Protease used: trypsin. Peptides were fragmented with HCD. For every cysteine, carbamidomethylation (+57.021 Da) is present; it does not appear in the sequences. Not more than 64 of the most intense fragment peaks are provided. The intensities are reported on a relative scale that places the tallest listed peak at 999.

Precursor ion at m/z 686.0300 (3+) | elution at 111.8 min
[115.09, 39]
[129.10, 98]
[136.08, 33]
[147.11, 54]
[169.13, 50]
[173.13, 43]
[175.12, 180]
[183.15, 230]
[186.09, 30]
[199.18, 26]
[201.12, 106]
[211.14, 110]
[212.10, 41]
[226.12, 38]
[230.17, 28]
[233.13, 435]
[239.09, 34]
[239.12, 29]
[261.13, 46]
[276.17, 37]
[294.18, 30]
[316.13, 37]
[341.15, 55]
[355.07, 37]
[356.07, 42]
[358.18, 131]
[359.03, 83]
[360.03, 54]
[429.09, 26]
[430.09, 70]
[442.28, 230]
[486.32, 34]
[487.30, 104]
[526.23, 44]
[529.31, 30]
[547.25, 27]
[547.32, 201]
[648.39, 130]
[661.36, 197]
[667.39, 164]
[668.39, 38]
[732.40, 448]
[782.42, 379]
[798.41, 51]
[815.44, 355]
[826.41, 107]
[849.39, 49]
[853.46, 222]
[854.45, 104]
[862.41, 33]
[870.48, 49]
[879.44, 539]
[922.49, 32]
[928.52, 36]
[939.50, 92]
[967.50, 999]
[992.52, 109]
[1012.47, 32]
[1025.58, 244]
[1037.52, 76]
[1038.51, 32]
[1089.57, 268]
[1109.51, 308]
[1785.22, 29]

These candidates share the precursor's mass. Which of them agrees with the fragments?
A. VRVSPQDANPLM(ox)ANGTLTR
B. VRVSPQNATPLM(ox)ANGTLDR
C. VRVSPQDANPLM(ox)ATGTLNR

A, i.e. VRVSPQDANPLM(ox)ANGTLTR. How many b and y ions does each candidate match? 13 for A, 3 for B and 11 for C.

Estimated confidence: 0.99
Peaks accounted for:
mz,ion
175.12,y1
183.15,int PL-CO
186.09,int AN
211.14,int PL
212.10,int NP
226.12,int PQ
233.13,int LM(ox)-CO
261.13,int LM(ox)
276.17,y2
341.15,int PQD
358.18,int PLM(ox)
442.28,b4
526.23,int PQDAN
529.31,y5-H2O
547.32,y5
661.36,y6
667.39,b6
732.40,y7
782.42,b7
815.44,y8-CH4SO
853.46,b8
862.41,y8-NH3
879.44,y8
928.52,y9-CH4SO
939.50,a9
967.50,b9
992.52,y9
1025.58,y10-CH4SO
1089.57,y10